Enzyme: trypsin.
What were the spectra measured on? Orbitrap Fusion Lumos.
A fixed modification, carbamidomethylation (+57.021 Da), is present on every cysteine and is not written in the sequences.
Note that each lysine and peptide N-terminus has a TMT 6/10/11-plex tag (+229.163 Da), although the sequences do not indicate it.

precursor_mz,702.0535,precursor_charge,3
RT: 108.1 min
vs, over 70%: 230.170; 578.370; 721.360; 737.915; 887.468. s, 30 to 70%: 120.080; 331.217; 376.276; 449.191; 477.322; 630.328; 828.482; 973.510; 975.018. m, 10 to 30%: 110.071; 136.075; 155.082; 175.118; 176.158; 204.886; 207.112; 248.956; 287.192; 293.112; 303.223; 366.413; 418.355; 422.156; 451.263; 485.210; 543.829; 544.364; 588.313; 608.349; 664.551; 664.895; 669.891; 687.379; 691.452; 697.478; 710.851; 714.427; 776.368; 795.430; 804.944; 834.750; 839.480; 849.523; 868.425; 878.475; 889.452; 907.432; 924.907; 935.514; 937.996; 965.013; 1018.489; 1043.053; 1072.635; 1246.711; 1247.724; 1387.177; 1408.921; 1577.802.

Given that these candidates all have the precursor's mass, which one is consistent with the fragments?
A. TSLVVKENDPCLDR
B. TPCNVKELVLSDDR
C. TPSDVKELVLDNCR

The answer is TPSDVKELVLDNCR, option C. How many b and y ions match? 3 for A, 4 for B and 15 for C.

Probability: 99%
Peaks accounted for: 230.170 tag ion, 887.468 y13++, 737.915 y10++, 449.191 y3, 331.217 b1, 630.328 b4, 828.482 b11++, 714.427 b9++, 175.118 y1, 664.895 b8++, 608.349 b7++, 303.223 a1, 1018.489 y8, 889.452 y7, 776.368 y6, 795.430 y11++, 543.829 b6++